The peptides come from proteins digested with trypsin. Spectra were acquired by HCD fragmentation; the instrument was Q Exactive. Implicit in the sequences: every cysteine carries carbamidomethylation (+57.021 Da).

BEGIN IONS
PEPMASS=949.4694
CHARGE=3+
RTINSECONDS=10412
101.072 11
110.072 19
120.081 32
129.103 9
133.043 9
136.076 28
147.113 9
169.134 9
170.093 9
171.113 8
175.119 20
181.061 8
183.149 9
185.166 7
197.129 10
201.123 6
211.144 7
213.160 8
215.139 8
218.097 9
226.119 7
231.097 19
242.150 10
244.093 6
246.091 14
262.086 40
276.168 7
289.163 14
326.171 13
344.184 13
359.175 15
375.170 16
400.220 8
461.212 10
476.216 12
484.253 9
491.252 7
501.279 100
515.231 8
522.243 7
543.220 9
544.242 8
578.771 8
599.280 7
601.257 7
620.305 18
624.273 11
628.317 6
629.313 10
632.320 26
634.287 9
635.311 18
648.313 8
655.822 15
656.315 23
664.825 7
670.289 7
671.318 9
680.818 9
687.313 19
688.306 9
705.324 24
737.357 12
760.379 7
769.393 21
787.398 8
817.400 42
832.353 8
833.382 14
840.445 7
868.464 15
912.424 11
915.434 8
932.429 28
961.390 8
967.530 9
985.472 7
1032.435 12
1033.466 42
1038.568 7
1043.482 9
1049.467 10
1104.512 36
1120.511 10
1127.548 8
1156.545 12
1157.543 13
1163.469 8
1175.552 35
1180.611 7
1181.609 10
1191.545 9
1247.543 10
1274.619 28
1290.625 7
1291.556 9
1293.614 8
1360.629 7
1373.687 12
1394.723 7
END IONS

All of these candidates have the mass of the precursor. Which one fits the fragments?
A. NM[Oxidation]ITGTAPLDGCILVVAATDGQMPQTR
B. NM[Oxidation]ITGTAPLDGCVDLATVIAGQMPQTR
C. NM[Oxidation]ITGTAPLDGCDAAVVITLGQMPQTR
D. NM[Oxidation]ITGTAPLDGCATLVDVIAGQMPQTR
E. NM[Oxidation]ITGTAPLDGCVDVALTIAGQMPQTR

Candidate A, NM[Oxidation]ITGTAPLDGCILVVAATDGQMPQTR.

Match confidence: 99%
Assigned peaks: Q immonium (101.072); C(cam) immonium (133.043); int(VA) (171.113); y1 (175.119); int(PL-CO) (183.149); int(LV-CO) (185.166); int(IT-H2O) (197.129); int(PL) (211.144); int(LV) (213.160); int(IT) (215.139); int(PQ) (226.119); int(VAA) (242.150); b2 (262.086); y2 (276.168); int(PLD) (326.171); b3 (375.170); b4 (476.216); y4-NH3 (484.253); y4 (501.279); b5-H2O (515.231); y10-NH3++ (544.242); y5 (632.320); b6 (634.287); b7-H2O (687.313); b7 (705.324); y6 (760.379); y7 (817.400); y8 (932.429); y9 (1033.466); y10 (1104.512); y11-H2O (1157.543); y11 (1175.552); b12 (1247.543); y12 (1274.619); b13 (1360.629); y13 (1373.687)